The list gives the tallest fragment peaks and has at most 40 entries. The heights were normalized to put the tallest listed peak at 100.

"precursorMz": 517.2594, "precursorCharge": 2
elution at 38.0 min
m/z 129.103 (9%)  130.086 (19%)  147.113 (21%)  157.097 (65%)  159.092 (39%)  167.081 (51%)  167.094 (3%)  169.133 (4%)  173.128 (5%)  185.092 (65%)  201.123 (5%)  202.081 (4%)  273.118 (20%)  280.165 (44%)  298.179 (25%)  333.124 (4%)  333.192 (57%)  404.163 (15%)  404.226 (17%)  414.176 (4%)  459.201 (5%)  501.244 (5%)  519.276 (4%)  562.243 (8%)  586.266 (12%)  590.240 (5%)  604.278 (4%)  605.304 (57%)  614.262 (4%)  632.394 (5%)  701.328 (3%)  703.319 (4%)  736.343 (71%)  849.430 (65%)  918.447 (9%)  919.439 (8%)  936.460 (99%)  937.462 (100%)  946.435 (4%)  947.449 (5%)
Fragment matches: 147.113 -> y1+; 333.192 -> y2+; 404.226 -> y3+; 605.304 -> y5+; 736.343 -> y6+; 849.430 -> y7+; 936.460 -> y8+; 185.092 -> b2+; 298.179 -> b3+; 701.328 -> b7+; 129.103 -> y1-H2O+; 130.086 -> y1-NH3+; 501.244 -> y4-NH3+; 918.447 -> y8-H2O+; 919.439 -> y8-NH3+; 167.081 -> b2-H2O+; 280.165 -> b3-H2O+; 157.097 -> a2+; 173.128 -> int(SL-CO); 201.123 -> int(SL); 202.081 -> int(SN); 273.118 -> int(SNA); 333.124 -> int(MSN); 404.163 -> int(MSNA); 459.201 -> int(SNAW); 159.092 -> immonium W; 937.462 -> y8+ iso1
Call: PSLMSNAWK
Reliability: 99%
Close rivals: none in contention
Modified residues: none
Formula: C46H72N12O13S
Calculated monoisotopic mass: 1032.5063 Da
Matched intensity: 93%
Stretches of unproven order: S5-N6

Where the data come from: Taxon: Homo sapiens. Digest: trypsin. The technique used to fragment the peptides was HCD.